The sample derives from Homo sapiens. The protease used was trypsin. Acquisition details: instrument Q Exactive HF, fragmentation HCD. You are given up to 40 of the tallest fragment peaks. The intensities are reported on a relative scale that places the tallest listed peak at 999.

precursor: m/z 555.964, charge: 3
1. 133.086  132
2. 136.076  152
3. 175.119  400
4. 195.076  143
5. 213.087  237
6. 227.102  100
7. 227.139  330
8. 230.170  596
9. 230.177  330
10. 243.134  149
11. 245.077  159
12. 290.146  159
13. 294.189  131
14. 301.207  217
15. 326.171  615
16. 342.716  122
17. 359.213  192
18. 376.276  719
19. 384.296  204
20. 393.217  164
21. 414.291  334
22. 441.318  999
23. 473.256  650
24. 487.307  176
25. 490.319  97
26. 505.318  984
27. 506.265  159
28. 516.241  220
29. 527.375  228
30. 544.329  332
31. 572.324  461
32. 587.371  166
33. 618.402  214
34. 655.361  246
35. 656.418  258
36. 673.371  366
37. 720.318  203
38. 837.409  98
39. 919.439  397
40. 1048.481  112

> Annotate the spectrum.
376.28: y1, 505.32: y2, 618.40: y3, 359.21: b1, 473.26: b2, 572.32: b3, 673.37: b4, 919.44: b6, 1048.48: b7, 487.31: y2-18, 655.36: b4-18, 544.33: a3, 243.13: internal EI, 245.08: internal DE, 230.17: intact tag

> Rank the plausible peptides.
[TMT6plex]-ENVTMDEIEK[TMT6plex], probability 99%